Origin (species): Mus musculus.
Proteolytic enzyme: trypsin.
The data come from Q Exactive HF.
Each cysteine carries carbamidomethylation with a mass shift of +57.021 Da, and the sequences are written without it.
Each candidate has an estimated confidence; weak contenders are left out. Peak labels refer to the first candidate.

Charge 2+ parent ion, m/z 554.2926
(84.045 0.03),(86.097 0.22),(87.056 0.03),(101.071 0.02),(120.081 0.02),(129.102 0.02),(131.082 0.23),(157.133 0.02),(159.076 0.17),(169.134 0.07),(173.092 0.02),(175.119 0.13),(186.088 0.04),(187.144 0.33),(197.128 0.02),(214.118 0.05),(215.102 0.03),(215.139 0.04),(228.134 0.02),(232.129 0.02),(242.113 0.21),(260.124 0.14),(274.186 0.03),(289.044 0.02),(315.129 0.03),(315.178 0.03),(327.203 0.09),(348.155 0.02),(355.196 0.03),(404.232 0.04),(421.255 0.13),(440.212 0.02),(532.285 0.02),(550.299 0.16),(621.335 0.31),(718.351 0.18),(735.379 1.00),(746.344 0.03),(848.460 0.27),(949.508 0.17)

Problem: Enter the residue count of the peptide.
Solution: 10 residues.

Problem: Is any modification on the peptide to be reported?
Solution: The answer is no.

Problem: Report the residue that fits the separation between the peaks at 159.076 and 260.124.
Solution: Difference 101.048, in line with threonine (T) (residue mass 101.048).

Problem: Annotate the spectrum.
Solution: 175.12 = y1 | 274.19 = y2 | 421.26 = y3 | 550.30 = y4 | 621.34 = y5 | 735.38 = y6 | 848.46 = y7 | 949.51 = y8 | 159.08 = b2 | 260.12 = b3 | 404.23 = y3-NH3 | 532.29 = y4-H2O | 718.35 = y6-NH3 | 242.11 = b3-H2O | 355.20 = b4-H2O | 131.08 = a2 | 232.13 = a3 | 173.09 = int AT | 186.09 = int NA | 187.14 = int TI-CO | 197.13 = int TI-H2O | 215.14 = int TI | 228.13 = int IN | 315.13 = int NAE | 348.16 = int AEF | 84.05 = imm(E-H2O) | 86.10 = imm(L/I) | 87.06 = imm(N) | 120.08 = imm(F)

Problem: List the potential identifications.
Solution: SATINAEFVR (0.99)

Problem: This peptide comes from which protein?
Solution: Cartilage intermediate layer protein 1 (Cilp, Q66K08), residues 296 to 305.

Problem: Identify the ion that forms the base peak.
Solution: m/z 735.379 = y6; the last 6 residues (NAEFVR), charge 1+.

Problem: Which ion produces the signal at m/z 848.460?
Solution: That peak, m/z 848.460, is y7: the last 7 residues (INAEFVR), charge 1+.